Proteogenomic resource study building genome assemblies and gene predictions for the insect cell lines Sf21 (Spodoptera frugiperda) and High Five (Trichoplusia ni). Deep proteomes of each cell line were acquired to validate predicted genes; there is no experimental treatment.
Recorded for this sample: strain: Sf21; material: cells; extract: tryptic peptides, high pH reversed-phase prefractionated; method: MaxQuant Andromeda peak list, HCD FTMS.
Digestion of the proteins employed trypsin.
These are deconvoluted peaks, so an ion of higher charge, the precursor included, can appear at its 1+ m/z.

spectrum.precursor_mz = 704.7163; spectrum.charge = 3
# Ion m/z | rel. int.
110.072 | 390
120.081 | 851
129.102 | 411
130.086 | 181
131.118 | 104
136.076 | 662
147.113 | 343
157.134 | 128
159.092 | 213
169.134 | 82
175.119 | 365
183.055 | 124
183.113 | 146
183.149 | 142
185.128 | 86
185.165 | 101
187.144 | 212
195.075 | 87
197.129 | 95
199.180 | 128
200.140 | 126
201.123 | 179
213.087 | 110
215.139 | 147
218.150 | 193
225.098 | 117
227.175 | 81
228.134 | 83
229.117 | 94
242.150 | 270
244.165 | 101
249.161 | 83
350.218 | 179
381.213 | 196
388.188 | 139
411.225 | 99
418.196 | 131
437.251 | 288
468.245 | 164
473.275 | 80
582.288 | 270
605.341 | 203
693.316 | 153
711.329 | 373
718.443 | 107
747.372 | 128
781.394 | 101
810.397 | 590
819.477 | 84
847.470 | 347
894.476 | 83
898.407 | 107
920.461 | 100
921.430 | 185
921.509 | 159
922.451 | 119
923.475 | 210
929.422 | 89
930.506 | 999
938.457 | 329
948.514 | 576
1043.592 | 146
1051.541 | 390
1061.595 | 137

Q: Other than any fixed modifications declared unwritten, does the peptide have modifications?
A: No, nothing to report.

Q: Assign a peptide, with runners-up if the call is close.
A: LVHSPALETILQVENSYAK (confidence 0.99)

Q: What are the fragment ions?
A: {"110.072": "immonium H", "129.102": "y1-H2O", "130.086": "y1-NH3", "136.076": "immonium Y", "147.113": "y1", "157.134": "int(AL-CO)", "185.128": "int(AL)", "185.165": "a2", "187.144": "int(TI-CO)", "197.129": "int(TI-H2O)", "199.180": "int(IL-CO)", "200.140": "y2-H2O", "201.123": "y2-NH3", "215.139": "int(TI)", "218.150": "y2", "225.098": "int(HS)", "227.175": "int(IL)", "228.134": "int(QV)", "229.117": "int(VE)", "242.150": "int(LQ)", "350.218": "b3", "381.213": "y3", "411.225": "int(PALE)", "437.251": "b4", "468.245": "y4", "582.288": "y5", "605.341": "b6", "693.316": "y6-H2O", "711.329": "y6", "810.397": "y7", "819.477": "a8", "847.470": "b8", "921.430": "y8-NH3", "930.506": "b9-H2O", "938.457": "y8", "948.514": "b9", "1043.592": "b10-H2O", "1051.541": "y9", "1061.595": "b10"}

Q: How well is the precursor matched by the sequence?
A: The expected m/z is 704.7160, making the error +0.4 ppm.